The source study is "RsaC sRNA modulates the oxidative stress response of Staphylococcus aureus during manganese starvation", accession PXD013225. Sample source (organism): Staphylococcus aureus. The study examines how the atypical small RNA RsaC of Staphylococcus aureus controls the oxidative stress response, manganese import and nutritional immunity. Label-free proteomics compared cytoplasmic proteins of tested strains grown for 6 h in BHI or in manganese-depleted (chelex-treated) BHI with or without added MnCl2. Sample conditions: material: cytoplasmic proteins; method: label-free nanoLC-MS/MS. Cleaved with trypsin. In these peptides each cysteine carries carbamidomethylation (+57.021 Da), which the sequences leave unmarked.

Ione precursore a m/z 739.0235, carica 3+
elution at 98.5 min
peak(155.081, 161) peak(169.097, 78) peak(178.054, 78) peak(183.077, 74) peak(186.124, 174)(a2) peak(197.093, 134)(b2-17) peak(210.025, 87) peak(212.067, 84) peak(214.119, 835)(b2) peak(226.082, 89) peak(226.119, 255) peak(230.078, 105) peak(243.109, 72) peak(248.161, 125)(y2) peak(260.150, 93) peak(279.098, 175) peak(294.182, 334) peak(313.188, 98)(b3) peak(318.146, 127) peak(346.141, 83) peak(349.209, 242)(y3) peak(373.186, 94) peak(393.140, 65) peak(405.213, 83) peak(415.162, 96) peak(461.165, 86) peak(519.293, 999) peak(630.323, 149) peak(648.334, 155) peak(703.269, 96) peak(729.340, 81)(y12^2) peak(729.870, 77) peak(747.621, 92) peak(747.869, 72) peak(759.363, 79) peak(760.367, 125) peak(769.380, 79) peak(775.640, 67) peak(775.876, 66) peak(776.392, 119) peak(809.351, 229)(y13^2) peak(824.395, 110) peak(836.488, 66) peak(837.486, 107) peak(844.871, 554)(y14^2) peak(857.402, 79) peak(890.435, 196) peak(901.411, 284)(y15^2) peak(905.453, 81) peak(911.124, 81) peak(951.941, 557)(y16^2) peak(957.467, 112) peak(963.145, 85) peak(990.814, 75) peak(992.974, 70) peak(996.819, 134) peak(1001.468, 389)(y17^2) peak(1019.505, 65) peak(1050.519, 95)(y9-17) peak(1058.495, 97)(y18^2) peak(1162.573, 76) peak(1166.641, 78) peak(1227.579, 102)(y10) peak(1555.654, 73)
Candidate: VNVTLACTECGDRNYITTK (99%)
Formula: C91H151N27O33S2 | Monoisotopic mass: 2214.0409 Da | Cleavages seen: 10 of 18 | Precursor neutral mass: 2214.049 Da